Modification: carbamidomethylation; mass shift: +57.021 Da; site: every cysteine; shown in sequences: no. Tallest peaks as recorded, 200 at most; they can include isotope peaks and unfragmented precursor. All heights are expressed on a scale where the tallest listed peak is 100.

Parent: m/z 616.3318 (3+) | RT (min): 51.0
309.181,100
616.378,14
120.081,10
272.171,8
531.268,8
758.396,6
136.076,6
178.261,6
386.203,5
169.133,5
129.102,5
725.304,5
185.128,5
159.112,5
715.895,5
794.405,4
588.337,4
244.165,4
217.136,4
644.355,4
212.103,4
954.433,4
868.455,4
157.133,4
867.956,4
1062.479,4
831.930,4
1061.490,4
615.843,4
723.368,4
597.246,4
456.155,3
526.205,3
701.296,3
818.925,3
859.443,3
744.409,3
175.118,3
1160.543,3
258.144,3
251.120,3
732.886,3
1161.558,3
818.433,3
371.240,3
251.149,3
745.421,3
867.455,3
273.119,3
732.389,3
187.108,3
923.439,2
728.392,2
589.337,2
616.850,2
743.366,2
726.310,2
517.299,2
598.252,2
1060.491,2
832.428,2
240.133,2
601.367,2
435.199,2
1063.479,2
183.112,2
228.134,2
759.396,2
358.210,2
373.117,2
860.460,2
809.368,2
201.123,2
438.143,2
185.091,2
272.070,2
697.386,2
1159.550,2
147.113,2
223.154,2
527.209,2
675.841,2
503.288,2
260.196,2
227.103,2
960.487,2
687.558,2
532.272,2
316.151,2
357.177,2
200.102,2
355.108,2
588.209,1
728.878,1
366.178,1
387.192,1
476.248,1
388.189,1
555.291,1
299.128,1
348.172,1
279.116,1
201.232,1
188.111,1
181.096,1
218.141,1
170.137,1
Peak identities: y1 +K (147.11), y2 +P (244.17), y6 (794.41), y7 +E (923.44), y11^2+ (675.84), y12^2+ +L (732.39), y14^2+ +AQ (831.93), y15^2+ +A (867.46), b2 +LA (185.13), y1-H2O (129.10), y12-H2O^2+ (723.37), a2 (157.13), F immonium (120.08), y12^2+ M+1 (732.89), y14^2+ M+1 (832.43), y15^2+ M+1 (867.96), y15^2+ M+2 (868.46)
Hits:
* LAAQLDKALEEFHHPK	probable, 90%
Mods: none | Calculated mass: 1845.9737 Da | Matched intensity: 15% | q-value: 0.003 | Protein: Hydroxylysine kinase (Hykk, Q5U5V2) | Protein positions: 153-168 | Species: Mus musculus | Neutral mass: 1845.974 Da | Stretches of unproven order: A3-Q4, D6-L9, E11-H14

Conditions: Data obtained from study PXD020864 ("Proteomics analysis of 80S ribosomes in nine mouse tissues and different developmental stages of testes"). This sample is of Mus musculus origin. Experimental condition: material: kidney; time: adult; extract: 80S ribosome (monosome) proteins. The peptides come from proteins digested with trypsin. These are HCD spectra acquired on Orbitrap Fusion Lumos.